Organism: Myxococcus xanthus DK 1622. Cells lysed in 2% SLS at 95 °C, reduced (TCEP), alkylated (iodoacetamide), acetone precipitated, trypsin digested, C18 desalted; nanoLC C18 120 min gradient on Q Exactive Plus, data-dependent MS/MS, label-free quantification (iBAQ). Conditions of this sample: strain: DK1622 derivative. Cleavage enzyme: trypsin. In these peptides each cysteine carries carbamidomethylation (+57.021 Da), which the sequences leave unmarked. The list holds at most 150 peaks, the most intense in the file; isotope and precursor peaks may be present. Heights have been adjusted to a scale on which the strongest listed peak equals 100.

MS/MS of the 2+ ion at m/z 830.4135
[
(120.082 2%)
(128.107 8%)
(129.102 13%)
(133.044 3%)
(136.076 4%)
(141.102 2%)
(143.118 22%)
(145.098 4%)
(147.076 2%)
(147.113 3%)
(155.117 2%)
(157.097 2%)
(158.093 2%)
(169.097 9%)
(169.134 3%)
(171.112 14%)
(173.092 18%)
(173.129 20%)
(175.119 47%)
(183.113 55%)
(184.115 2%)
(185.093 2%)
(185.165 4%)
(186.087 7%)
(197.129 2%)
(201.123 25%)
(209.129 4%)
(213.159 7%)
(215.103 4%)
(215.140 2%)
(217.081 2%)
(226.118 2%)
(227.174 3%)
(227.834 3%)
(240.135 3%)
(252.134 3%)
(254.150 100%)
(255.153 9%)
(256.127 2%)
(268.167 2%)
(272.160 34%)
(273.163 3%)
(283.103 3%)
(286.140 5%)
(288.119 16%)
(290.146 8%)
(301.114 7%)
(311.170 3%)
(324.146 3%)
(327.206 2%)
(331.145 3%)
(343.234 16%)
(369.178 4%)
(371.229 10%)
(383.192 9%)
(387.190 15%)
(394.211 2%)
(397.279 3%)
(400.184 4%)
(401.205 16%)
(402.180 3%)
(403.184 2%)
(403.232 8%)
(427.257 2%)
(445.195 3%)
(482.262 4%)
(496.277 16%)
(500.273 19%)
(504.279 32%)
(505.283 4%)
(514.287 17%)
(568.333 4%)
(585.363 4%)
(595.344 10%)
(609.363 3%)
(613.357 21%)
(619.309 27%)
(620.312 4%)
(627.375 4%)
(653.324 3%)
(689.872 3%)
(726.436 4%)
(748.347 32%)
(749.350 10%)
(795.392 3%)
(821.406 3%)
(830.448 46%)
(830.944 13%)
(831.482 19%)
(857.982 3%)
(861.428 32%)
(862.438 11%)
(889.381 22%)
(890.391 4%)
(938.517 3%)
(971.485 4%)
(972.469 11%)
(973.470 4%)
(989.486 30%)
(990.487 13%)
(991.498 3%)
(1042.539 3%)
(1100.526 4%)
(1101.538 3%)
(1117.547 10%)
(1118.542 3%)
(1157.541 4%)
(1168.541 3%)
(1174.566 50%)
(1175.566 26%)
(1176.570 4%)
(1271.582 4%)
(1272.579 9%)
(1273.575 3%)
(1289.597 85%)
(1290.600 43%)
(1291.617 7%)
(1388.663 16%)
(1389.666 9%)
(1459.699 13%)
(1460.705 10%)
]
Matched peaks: 254.150 b3-H2O; 1289.597 y11; 183.113 b2-H2O; 1174.566 y10; 175.119 y1; 1290.600 y11 13C; 272.160 b3; 504.279 y4; 748.347 y6; 861.428 y7; 989.486 y8; 619.309 y5; 1175.566 y10 13C; 201.123 b2; 143.118 int(AV-CO); 173.129 a2; 173.092 int(TA); 1388.663 y12; 343.234 a4; 387.190 int(TAVD); 171.112 int(AV); 990.487 y8 13C; 1459.699 y13; 972.469 y8-NH3; 862.438 y7 13C; 371.229 b4; 1117.547 y9; 1460.705 y13 13C; 749.350 y6 13C; 1389.666 y12 13C; 1272.579 y11-NH3; 255.153 b3-H2O 13C; 290.146 y2; 403.232 y3; 301.114 int(DGQ); 186.087 int(GQ); 286.140 int(AVD); 215.103 int(VD); 1271.582 y11-H2O; 973.470 y8-NH3 13C; 1100.526 y9-NH3; 971.485 y8-H2O; 1176.570 y10 13C2; 1157.541 y10-NH3; 620.312 y5 13C; 400.184 int(VDGQ); 505.283 y4 13C; 145.098 int(TA-CO); 653.324 b7-H2O; 445.195 int(DTLD); 273.163 b3 13C; 1273.575 y11-NH3 13C; 1101.538 y9-NH3 13C; 821.406 p-H2O++; 1118.542 y9 13C; 991.498 y8 13C2; 197.129 int(TL-H2O); 217.081 int(DT); 184.115 b2-H2O 13C; 215.140 int(TL); 158.093 y1-NH3
Peptide call: VTAVDGQQLEDTLDR - firm
Mods: none; Formula: C68H114N20O28; Calculated monoisotopic mass: 1658.8111 Da; Error: +0.8 ppm; Explained intensity: 71%; Backbone bonds with an ion: 13 of 14; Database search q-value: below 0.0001; Protein: Lipoprotein (MXAN_3573, Q1D6G0); Residues: 205-219; Neutral mass: 1658.812 Da; Order taken from the database: V1-T2